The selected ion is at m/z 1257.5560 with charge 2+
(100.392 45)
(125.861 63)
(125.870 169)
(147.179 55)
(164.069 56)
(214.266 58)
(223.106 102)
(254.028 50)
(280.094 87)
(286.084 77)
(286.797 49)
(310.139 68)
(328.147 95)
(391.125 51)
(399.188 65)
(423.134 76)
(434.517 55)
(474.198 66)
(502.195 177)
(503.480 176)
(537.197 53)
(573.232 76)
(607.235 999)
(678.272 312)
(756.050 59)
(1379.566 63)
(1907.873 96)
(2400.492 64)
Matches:
1. SYSCQVTHEGSTVEKTVAPTEC(+71.04)S, probability 40%
Neutral mass: 2513.097 Da
Interpreted peaks: 223.106 a2; 280.094 y2; 310.139 a3; 328.147 internal PTE; 391.125 y3-H2O; 399.188 internal APTE; 423.134 b4-H2O; 502.195 internal PTEC(+71.04); 607.235 y5; 678.272 y6; 1379.566 b13; 1907.873 b18

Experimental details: Species listed for the study: Mycobacterium tuberculosis and Homo sapiens. Conditions of this sample: extract: FASP tryptic digest. Digestion was done with trypsin. For these measurements the instrument was Q Exactive and fragmentation was done by HCD.